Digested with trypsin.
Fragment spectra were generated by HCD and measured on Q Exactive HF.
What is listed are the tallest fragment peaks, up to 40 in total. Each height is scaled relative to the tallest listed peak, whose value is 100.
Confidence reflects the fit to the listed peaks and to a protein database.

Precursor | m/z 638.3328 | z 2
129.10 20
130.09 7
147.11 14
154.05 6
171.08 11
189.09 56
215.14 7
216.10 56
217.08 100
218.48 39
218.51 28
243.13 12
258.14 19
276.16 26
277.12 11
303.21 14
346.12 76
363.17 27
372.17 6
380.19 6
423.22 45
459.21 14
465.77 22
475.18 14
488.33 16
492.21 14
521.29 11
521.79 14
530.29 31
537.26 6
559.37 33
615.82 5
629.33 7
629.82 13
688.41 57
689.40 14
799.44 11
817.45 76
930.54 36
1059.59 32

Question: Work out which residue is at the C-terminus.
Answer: It is lysine (K).

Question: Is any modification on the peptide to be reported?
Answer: Yes, this peptide has carbamidomethylation on K8.

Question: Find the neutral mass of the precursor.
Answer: 1274.651 Da, found by subtracting 1.00728 from the m/z and multiplying the difference by 2.

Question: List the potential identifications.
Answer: {"SEELEEAK[Carbamidomethyl]RK": 0.90}

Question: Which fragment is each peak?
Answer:
  217.08 b2
  817.45 y6
  346.12 b3
  688.41 y5
  189.09 a2
  930.54 y7
  559.37 y4
  1059.59 y8
  530.29 y8^2
  465.77 y7^2
  129.10 y1-18
  488.33 y3
  147.11 y1
  303.21 y2
  521.79 y8-17^2
  459.21 b4
  629.82 prec-17^2
  243.13 int. EL
  799.44 y6-18
  521.29 y8-18^2
  130.09 y1-17
  629.33 prec-18^2
  215.14 int. EL-28
  372.17 int. EEL